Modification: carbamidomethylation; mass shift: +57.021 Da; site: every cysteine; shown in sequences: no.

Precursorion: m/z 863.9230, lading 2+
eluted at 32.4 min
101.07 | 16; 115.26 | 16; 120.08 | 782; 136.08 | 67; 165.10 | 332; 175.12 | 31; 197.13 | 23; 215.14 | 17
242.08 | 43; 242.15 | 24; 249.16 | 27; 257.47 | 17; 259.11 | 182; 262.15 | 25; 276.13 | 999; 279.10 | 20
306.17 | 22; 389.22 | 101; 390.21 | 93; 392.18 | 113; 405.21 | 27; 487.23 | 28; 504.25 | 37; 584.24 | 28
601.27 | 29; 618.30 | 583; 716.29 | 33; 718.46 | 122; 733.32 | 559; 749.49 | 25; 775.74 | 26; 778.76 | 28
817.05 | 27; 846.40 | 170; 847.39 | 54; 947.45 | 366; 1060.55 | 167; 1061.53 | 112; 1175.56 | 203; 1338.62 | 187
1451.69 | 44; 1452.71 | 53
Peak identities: 101.07 Imm-Q, 120.08 Imm-F, 136.08 Imm-Y, 175.12 y1, 197.13 int. IT-H2O, 215.14 int. IT, 242.15 int. QI, 259.11 b2-NH3, 262.15 y2, 276.13 b2, 279.10 int. YD, 389.22 b3, 390.21 y4, 392.18 int. IYD, 487.23 y5-NH3, 504.25 y5, 601.27 y6-NH3, 618.30 y6, 716.29 y7-NH3, 733.32 y7, 846.40 y8, 947.45 y9, 1060.55 y10, 1175.56 y11, 1338.62 y12
Best candidate: FQIYDITLN[Deamidated]NNGASR - 98%
PTMs: deamidation on N9 | Chemical formula: C75H115N21O26 | Monoisotopic mass: 1725.8322 Da | Precursor mass error: -0.4 ppm | Explained intensity: 83% | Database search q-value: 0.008 | Source protein: Carbohydrate binding domain cbm49 protein (ACA1_377670, L8GSU2) | Location: 194-208 | Stretches of unproven order: F1-Q2, G12-A13

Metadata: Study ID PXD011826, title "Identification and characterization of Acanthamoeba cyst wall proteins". Source organism: Acanthamoeba castellanii str. Neff. Sample details: strain: Neff; material: purified mature cyst walls. Proteolysis was carried out with trypsin.